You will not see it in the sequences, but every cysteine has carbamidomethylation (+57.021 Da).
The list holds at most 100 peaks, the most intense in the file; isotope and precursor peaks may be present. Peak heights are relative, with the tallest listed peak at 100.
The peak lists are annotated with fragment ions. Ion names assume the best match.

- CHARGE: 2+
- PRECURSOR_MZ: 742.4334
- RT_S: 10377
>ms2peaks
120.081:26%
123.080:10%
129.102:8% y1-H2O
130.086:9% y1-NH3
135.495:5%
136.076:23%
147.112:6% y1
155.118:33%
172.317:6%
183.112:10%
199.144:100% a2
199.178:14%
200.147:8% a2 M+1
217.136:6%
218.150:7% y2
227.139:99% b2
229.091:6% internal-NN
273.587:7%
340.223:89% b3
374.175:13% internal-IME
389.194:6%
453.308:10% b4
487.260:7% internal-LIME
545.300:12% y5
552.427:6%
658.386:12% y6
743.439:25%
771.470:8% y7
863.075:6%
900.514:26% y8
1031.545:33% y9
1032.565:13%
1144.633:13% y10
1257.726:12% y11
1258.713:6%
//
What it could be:
* (+26)-TVLIMELINNVAK (very likely, 85%)
Modified residues: an acetaldehyde adduct on the N-terminus; Mass error: +2.9 ppm; Backbone bonds with an ion: 9 of 12; Species: Mus musculus; Stretches of unproven order: T1-V2, N9-V11

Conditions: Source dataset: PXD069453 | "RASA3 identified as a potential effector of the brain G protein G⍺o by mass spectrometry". Species sampled: Mus musculus. Experimental condition: material: whole brain lysate immunoprecipitate; treatment: anti-Gαo IP, GDP; dose: 100 µM nucleotide; extract: gel plug in-gel tryptic digest. Protease: trypsin. Instrument used: Q Exactive Plus. Fragmentation used: HCD.